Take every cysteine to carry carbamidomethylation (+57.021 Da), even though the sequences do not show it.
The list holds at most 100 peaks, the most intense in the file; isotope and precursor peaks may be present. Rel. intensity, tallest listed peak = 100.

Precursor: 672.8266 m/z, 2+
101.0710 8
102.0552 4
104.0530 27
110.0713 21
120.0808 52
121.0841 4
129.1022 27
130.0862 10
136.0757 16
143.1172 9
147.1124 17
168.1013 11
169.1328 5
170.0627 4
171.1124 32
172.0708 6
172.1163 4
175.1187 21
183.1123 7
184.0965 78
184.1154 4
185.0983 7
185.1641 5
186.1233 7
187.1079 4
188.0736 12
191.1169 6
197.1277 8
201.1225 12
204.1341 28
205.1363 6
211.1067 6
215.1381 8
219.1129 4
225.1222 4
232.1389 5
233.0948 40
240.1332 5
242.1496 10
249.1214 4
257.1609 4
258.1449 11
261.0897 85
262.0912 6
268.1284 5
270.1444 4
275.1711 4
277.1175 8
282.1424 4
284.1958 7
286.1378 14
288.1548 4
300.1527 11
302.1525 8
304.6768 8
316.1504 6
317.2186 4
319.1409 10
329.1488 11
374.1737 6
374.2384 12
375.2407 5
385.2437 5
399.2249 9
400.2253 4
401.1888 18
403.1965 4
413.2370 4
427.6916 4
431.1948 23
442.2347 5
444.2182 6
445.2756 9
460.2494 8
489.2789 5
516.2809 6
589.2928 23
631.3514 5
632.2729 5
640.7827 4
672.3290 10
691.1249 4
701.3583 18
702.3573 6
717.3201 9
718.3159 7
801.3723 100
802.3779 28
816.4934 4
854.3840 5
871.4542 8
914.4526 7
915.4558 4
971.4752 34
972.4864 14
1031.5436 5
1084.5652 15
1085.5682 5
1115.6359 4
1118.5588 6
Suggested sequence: MEIGLPDEK(succ)GR
Reliability: 99%
Modifications: succinylation on K9 | Formula: C56H93N15O21S | Theoretical neutral mass: 1343.6391 Da | Precursor mass error: -0.3 ppm | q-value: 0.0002 | Species: Mus musculus | Order taken from the database: M1-E2, P6-D7
Annotated peaks: 801.3723 -> y6+, 261.0897 -> b2+, 233.0948 -> a2+, 971.4752 -> y8+, 802.3779 -> y6+ M+1, 104.0530 -> imm M, 589.2928 -> y4+, 431.1948 -> b4+, 175.1187 -> y1+, 401.1888 -> y6++, 1084.5652 -> y9+, 972.4864 -> y8+ M+1, 300.1527 -> int EIG, 460.2494 -> y3+, 914.4526 -> y7+, 284.1958 -> int IGL, 374.1737 -> b3+, 262.0912 -> b2+ M+1, 232.1389 -> y2+, 1085.5682 -> y9+ M+1, 102.0552 -> imm E, 282.1424 -> int EIG-H2O, 413.2370 -> int EIGL, 915.4558 -> y7+ M+1

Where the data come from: Sample origin: Mus musculus. Sample details: strain: C57BL/6; material: brain tissue; treatment: sham (saline injection); time: 3 days after surgery; extract: succinyllysine-enriched peptides. Proteins were subjected to digestion with trypsin. Note that the data were acquired on Q Exactive HF with HCD fragmentation.